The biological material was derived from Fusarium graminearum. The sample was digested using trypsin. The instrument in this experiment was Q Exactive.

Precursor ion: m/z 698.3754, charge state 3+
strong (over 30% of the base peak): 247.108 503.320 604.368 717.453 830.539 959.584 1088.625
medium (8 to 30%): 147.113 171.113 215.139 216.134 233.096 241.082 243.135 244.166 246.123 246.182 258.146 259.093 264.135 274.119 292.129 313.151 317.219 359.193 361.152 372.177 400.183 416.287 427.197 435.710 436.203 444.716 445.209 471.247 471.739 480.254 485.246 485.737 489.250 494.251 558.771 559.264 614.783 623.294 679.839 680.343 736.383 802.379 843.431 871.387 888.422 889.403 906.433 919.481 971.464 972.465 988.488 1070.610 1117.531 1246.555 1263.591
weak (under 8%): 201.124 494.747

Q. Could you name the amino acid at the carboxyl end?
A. Lysine, written K.

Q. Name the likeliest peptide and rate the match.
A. QYSKPTNSVEELLTSVAVK
Confidence: very strong
Other possibilities: nothing close

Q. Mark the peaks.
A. 147.113: y1; 246.182: y2; 317.219: y3; 416.287: y4; 503.320: y5; 604.368: y6; 717.453: y7; 830.539: y8; 959.584: y9; 1088.625: y10; 292.129: b2; 906.433: b8; 1263.591: b11; 1070.610: y10-H2O; 274.119: b2-H2O; 361.152: b3-H2O; 489.250: b4-H2O; 802.379: b7-NH3; 888.422: b8-H2O; 889.403: b8-NH3; 444.716: b8-H2O²⁺; 445.209: b8-NH3²⁺; 494.251: b9-H2O²⁺; 494.747: b9-NH3²⁺; 1117.531: b10-NH3; 558.771: b10-H2O²⁺; 559.264: b10-NH3²⁺; 1246.555: b11-NH3; 623.294: b11-H2O²⁺; 679.839: b12-H2O²⁺; 736.383: b13-H2O²⁺; 264.135: a2; 171.113: internal VA; 215.139: internal LT; 216.134: internal SK; 241.082: internal EE-H2O; 243.135: internal EL; 258.146: internal SVA; 259.093: internal EE; 313.151: internal PTN; 359.193: internal TSVA; 372.177: internal EEL; 400.183: internal PTNS; 471.247: internal VEEL; 680.343: b12-H2O²⁺ M+1

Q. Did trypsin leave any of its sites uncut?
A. There are none.

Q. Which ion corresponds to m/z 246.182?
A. m/z 246.182, ion y2, the last 2 residues (VK), charge 1+.

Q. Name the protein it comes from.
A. G domain-containing protein (FUG_LOCUS616, A0A2H3FLC7, Gibberella zeae), residues 249 to 267.